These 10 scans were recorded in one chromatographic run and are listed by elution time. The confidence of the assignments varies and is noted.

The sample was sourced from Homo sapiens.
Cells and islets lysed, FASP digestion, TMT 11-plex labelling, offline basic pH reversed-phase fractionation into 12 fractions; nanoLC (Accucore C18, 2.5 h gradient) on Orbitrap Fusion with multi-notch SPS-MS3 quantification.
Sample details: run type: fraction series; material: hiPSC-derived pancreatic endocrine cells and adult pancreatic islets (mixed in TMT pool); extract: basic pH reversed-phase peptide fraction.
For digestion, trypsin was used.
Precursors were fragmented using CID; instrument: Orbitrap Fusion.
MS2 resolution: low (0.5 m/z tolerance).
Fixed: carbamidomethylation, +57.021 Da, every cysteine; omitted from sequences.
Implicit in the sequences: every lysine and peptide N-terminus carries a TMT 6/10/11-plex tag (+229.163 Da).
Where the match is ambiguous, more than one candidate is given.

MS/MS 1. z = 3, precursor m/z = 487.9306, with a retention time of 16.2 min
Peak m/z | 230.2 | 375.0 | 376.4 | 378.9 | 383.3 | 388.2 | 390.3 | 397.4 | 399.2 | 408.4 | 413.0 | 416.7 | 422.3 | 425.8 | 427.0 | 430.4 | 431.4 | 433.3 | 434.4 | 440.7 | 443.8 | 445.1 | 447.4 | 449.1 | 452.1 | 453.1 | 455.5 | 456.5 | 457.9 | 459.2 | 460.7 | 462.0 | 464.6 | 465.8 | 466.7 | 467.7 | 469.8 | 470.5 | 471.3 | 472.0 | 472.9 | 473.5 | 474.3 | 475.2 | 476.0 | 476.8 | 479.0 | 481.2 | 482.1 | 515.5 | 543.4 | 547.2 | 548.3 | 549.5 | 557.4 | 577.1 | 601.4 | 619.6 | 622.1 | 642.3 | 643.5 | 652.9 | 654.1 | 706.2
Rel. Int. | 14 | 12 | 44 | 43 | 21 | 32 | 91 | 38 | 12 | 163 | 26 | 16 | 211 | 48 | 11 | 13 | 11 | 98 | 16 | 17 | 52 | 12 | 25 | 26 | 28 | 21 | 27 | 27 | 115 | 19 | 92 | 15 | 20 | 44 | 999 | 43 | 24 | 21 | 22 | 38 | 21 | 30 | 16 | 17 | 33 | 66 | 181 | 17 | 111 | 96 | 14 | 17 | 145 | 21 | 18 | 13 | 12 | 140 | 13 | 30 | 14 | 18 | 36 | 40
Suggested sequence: LSM(ox)EHADGK (almost certain, 99%)
Annotated peaks: y1 376.4, y2 433.3, y3 548.3, y4 619.6, y5 2+ 378.9, b4 706.2, b5 2+ 422.3, b6 2+ 457.9, b7 2+ 515.5, prec-H2O 3+ 482.1, y2 iso1 434.4, y3 iso1 549.5

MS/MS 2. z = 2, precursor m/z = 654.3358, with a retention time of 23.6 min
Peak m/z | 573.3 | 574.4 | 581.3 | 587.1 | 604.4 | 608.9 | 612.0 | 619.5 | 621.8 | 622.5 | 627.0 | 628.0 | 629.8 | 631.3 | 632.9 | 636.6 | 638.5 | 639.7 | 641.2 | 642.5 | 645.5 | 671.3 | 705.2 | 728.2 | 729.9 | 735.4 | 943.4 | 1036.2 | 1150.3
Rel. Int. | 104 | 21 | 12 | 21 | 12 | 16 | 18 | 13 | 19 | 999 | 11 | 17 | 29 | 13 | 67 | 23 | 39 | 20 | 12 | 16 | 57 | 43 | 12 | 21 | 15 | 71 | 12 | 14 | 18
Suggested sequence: AAM(ox)TDAMVPR (about even, 60%)
Annotated peaks: y5 573.3, b5 735.4, y6-NH3 671.3, prec-H2O 2+ 645.5, y5 iso1 574.4

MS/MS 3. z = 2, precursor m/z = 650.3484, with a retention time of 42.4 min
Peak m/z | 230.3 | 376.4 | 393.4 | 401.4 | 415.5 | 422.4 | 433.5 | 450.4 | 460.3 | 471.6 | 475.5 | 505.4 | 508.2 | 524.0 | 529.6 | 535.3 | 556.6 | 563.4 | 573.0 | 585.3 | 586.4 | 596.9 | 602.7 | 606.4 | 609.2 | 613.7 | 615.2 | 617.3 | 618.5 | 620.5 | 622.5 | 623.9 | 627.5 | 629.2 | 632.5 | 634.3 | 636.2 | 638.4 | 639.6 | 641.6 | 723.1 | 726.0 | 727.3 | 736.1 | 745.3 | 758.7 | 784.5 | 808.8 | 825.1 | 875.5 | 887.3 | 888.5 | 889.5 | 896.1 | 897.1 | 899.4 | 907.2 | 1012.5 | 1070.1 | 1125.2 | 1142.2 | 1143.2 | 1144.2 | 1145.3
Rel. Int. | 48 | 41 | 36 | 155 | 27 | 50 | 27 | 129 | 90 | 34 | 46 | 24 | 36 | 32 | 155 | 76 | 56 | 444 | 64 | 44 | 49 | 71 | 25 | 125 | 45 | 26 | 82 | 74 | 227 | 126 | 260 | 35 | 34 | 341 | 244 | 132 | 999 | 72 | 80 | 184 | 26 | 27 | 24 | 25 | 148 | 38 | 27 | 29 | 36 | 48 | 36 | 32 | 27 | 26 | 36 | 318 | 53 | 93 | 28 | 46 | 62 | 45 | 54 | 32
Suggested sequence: YYNNDLLR (highly likely, 90%)
Annotated peaks: y3 401.4, b4 784.5, b5 899.4, b6 1012.5, y6-NH3 727.3, prec-H2O 2+ 641.6

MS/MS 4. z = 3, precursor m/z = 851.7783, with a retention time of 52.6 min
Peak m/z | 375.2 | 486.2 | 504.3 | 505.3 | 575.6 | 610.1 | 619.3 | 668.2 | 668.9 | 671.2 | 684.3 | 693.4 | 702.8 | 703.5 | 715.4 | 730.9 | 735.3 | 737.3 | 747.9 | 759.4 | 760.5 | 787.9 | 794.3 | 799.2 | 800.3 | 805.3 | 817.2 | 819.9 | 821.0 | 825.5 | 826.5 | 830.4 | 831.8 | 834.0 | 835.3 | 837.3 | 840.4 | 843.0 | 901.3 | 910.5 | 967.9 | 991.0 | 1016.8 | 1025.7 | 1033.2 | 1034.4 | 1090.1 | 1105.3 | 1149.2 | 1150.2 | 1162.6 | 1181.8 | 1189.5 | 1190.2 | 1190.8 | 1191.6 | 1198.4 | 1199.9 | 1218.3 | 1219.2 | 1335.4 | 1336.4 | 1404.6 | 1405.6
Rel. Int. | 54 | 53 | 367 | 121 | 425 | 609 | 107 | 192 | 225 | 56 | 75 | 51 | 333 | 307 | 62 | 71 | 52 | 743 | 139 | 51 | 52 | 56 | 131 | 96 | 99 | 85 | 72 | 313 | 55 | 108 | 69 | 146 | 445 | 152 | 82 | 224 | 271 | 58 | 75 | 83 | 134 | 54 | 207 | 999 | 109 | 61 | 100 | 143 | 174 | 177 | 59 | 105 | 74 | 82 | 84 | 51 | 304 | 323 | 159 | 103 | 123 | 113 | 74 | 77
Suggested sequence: DAYRPTTDADKIEDEVTR (almost certain, 99%)
Annotated peaks: y4 504.3, y6 747.9, y8 1218.3, y10 1404.6, y10 2+ 702.8, y17 2+ 1105.3, b4 735.3, b8 1149.2, b8 2+ 575.6, b10 1335.4, b10 2+ 668.2, b13 2+ 967.9, b14 2+ 1025.7, b15 2+ 1090.1, b17 2+ 1190.2, y7-H2O 843.0, y4 iso1 505.3, y8 iso1 1219.2, b10 iso1 1336.4, y10 iso1 1405.6

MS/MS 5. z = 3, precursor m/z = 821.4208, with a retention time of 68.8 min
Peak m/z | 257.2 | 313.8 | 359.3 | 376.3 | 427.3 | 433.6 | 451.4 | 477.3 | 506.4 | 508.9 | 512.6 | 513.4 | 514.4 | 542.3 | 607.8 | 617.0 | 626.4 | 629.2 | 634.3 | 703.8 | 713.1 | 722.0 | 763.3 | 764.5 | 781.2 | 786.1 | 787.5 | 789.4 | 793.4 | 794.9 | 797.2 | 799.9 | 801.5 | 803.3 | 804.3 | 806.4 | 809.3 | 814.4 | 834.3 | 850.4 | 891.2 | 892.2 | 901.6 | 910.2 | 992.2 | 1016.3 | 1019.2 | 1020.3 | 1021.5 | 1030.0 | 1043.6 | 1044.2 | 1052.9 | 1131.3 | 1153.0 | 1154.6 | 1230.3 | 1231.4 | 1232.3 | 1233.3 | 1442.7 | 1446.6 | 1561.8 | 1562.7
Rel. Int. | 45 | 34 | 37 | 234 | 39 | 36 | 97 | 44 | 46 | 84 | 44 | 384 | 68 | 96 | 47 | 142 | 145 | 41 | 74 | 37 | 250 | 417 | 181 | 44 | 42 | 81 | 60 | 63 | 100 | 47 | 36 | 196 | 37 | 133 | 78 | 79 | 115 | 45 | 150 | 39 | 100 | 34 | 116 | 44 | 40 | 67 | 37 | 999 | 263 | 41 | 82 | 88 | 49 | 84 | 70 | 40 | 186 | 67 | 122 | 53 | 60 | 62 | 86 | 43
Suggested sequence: EFQEAGEPITDDSTSLHK (almost certain, 99%)
Annotated peaks: y1 376.3, y2 513.4, y2 2+ 257.2, y3 626.4, y3 2+ 313.8, y5 814.4, y6 901.6, y6 2+ 451.4, y7 1016.3, y7 2+ 508.9, y8 1131.3, y9 1232.3, y9 2+ 617.0, y11 1442.7, y11 2+ 722.0, y12 2+ 786.1, y14 2+ 850.4, b3 634.3, b4 763.3, b5 834.3, b6 891.2, b7 1020.3, b9 1230.3, b11 1446.6, b12 1561.8, b12 2+ 781.2, b17 2+ 1044.2, y2 iso1 514.4, b4 iso1 764.5, b6 iso1 892.2, b9 iso1 1231.4, y9 iso1 1233.3, b12 iso1 1562.7

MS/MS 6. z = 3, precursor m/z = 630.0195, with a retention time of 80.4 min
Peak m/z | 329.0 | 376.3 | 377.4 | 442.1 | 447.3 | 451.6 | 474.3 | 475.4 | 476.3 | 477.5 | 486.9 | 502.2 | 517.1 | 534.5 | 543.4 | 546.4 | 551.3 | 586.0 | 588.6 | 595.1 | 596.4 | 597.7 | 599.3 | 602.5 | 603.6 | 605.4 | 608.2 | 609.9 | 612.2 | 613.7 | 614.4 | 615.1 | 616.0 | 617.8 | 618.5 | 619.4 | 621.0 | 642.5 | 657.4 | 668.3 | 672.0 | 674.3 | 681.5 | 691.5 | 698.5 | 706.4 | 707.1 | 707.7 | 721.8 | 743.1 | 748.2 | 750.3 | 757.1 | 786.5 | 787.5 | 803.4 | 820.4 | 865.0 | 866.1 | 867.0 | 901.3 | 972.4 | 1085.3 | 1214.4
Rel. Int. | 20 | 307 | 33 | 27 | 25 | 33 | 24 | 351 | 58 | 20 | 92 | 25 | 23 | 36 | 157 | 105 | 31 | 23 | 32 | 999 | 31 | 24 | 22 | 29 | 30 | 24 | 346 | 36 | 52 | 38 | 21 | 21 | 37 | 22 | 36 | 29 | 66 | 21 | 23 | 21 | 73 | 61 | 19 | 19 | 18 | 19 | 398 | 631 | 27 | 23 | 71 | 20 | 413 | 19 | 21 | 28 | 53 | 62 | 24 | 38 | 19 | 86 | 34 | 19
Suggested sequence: QVDEEAALEQAVK (almost certain, 99%)
Annotated peaks: y1 376.3, y2 475.4, y3 546.4, b7 972.4, b7 2+ 486.9, b8 2+ 543.4, b9 2+ 608.2, b10 2+ 672.0, b11 2+ 707.7, b12 2+ 757.1, y4-NH3 657.4, y1 iso1 377.4, y2 iso1 476.3

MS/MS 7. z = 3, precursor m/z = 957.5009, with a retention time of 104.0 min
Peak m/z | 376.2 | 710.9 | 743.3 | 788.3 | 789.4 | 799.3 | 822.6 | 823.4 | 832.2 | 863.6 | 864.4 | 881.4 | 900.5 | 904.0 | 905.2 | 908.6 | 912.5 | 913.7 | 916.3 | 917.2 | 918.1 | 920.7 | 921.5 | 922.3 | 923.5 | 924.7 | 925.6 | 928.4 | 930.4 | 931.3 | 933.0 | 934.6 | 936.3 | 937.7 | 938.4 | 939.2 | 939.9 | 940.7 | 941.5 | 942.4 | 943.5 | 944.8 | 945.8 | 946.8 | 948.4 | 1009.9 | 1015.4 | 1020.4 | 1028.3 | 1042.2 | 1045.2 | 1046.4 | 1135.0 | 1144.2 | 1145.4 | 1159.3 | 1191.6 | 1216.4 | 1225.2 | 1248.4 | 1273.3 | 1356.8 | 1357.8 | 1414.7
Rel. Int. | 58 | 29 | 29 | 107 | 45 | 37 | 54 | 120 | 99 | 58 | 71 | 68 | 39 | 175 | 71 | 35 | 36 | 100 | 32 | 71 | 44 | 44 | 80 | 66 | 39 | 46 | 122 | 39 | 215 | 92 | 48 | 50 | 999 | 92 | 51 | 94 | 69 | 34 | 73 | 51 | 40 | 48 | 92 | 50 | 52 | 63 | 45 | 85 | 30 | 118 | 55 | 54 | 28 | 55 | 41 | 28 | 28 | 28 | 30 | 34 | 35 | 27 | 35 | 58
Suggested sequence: EFRFEPSSQM(ox)IEVQEGQNLK (almost certain, 99%)
Annotated peaks: y1 376.2, y5 788.3, y6 917.2, b5 938.4, b11 2+ 799.3, b13 2+ 913.7, b15 2+ 1042.2, b5-NH3 921.5, y5 iso1 789.4, y6 iso1 918.1

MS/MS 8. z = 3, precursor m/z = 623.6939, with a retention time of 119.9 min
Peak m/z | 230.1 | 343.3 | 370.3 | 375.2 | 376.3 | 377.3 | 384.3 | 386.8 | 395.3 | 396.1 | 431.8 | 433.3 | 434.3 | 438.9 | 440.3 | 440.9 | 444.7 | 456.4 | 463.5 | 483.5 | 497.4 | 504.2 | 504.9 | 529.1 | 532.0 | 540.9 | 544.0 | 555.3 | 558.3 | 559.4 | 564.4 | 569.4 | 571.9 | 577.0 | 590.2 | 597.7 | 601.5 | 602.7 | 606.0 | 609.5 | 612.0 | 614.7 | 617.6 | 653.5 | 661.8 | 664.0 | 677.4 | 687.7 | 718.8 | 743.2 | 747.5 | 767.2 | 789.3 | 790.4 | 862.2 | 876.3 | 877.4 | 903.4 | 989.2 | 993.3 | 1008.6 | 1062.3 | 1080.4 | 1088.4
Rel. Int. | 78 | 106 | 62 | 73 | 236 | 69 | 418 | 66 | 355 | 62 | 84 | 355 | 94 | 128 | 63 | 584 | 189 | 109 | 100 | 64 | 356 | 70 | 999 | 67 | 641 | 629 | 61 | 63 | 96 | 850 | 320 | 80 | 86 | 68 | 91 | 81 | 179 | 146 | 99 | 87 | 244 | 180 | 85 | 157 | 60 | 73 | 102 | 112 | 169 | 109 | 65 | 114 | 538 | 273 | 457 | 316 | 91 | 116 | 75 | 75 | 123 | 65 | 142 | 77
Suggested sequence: ADLTHLLSPQMGK (almost certain, 99%)
Annotated peaks: y1 376.3, y2 433.3, y3 564.4, y5 789.3, y5 2+ 395.3, y6 876.3, y6 2+ 438.9, b3 529.1, b5 767.2, b5 2+ 384.3, b6 2+ 440.9, b7 2+ 497.4, b8 2+ 540.9, b10 2+ 653.5, b12 2+ 747.5, y10-H2O 2+ 661.8, b6-H2O 2+ 431.8, b8-H2O 2+ 532.0, y1 iso1 377.3, y2 iso1 434.3, y5 iso1 790.4, y6 iso1 877.4

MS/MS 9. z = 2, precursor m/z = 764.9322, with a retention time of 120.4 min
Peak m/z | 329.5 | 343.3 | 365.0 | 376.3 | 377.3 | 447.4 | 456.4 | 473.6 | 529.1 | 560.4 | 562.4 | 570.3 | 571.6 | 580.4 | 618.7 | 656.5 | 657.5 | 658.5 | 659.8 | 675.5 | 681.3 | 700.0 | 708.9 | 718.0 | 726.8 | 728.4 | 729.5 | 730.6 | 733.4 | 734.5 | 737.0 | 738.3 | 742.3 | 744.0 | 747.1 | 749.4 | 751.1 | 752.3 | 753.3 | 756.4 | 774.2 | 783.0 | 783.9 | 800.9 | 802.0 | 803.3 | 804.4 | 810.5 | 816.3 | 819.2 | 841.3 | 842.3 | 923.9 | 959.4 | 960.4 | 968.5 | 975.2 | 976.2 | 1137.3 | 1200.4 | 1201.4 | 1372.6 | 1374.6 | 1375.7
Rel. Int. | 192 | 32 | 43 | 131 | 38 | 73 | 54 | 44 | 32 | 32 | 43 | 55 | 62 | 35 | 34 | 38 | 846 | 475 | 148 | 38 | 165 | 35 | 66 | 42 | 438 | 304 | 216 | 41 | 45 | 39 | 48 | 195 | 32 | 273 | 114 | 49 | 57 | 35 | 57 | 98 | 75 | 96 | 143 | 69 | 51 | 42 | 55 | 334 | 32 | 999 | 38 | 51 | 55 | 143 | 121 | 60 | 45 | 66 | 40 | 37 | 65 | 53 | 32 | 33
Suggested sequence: YGFEGALWK (more likely than not, 65%)
Annotated peaks: y1 376.3, y2 562.4, y3 675.5, y5 803.3, y3-H2O 657.5, y1 iso1 377.3, y3-H2O iso1 658.5

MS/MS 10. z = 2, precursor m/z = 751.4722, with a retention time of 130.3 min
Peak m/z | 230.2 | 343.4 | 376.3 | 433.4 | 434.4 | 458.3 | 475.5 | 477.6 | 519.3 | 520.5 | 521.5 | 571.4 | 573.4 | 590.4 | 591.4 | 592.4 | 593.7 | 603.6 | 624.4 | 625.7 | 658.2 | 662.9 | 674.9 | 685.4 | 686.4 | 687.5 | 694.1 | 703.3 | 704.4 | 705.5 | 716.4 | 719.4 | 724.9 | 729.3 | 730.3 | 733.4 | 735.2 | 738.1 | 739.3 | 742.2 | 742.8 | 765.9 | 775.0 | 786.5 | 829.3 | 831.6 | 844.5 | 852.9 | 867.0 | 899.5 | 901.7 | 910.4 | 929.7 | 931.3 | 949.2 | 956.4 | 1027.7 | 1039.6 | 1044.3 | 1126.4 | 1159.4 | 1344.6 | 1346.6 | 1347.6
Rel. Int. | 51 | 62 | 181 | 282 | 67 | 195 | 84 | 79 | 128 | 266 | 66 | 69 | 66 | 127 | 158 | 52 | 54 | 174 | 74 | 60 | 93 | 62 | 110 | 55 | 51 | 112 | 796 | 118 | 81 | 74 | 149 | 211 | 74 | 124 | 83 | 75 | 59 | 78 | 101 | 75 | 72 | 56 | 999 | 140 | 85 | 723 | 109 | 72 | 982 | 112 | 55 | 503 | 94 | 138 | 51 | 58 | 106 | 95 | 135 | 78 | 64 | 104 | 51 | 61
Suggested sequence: LDLSQLGAVK (almost certain, 99%)
Annotated peaks: y1 376.3, y2 475.5, y4 603.6, y5 716.4, y6 844.5, b1 343.4, b2 458.3, b3 571.4, b4 658.2, b5 786.5, b6 899.5, b8 1027.7